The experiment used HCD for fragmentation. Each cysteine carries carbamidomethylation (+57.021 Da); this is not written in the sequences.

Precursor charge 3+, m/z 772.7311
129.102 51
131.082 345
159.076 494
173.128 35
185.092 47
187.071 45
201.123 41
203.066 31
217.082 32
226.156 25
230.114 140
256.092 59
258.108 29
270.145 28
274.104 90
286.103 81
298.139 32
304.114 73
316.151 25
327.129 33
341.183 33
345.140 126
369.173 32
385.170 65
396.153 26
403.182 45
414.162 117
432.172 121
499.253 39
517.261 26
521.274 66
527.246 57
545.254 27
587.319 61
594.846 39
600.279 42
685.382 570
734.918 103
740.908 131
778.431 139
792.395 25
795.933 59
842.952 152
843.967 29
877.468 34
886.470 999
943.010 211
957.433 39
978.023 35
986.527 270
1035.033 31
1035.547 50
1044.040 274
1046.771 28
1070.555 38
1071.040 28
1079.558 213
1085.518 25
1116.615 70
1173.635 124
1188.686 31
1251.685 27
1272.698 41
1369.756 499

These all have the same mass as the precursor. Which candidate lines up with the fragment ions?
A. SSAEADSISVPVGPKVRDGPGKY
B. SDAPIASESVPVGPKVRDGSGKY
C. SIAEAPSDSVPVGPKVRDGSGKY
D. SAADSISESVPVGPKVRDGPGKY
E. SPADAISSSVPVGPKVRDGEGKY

Option D, SAADSISESVPVGPKVRDGPGKY. Matched b and y ion counts: 10 for A, 2 for B, 1 for C, 21 for D and 1 for E.

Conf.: almost certain, 99%
Fragment ions:
mz,ion
131.08,a2+
159.08,b2+
173.13,SI-CO internal
187.07,AD internal
201.12,SI internal
203.07,DS internal
217.08,SE internal
226.16,PK internal
230.11,b3+
256.09,ADS-H2O internal
258.11,AAD internal
274.10,ADS internal
286.10,SES-H2O internal
298.14,DSI-H2O internal
304.11,SES internal
316.15,DSI internal
327.13,b4-H2O+
345.14,b4+
403.18,DSIS internal
414.16,b5-H2O+
432.17,b5+
517.26,a6+
521.27,y5+
527.25,b6-H2O+
545.25,b6+
587.32,y11++
685.38,y13++
734.92,y14++
778.43,y15++
792.40,y7+
842.95,y16++
877.47,y17-H2O++
886.47,y17++
943.01,y18++
978.02,y19-NH3++
986.53,y19++
1035.03,y20-H2O++
1044.04,y20++
1070.56,y21-H2O++
1071.04,y21-NH3++
1079.56,y21++
1116.62,y10+
1173.64,y11+
1272.70,y12+
1369.76,y13+